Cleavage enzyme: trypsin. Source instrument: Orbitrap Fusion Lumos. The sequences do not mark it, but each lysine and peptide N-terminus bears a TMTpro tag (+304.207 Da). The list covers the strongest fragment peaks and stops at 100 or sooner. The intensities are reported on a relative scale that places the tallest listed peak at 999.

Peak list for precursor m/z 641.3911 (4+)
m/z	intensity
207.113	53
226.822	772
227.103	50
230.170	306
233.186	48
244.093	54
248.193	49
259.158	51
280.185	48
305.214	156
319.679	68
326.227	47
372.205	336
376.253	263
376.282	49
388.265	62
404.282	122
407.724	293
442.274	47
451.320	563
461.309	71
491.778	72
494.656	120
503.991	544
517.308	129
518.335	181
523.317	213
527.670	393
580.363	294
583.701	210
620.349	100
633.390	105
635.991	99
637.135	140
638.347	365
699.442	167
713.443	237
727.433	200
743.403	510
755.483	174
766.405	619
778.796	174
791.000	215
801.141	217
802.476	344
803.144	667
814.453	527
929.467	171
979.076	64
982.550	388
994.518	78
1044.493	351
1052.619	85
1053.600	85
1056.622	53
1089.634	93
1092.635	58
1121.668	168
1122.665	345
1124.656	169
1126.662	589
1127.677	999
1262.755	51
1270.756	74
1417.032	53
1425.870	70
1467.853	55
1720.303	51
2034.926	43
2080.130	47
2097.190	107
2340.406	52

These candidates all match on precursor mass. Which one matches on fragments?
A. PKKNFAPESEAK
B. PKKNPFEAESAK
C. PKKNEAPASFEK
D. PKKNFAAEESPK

C, PKKNEAPASFEK. The b and y ion matches total 2 for A, 2 for B, 12 for C and 2 for D.

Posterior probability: 98%
Explained peaks: {"451.320": "y1", "580.363": "y2", "727.433": "y3", "982.550": "y6", "491.778": "y6²⁺", "1053.600": "y7", "755.483": "b5²⁺", "503.991": "b5³⁺", "791.000": "b6²⁺", "527.670": "b6³⁺", "583.701": "b8³⁺", "1056.622": "b11²⁺", "637.135": "prec-NH3⁴⁺", "305.214": "cleaved tag"}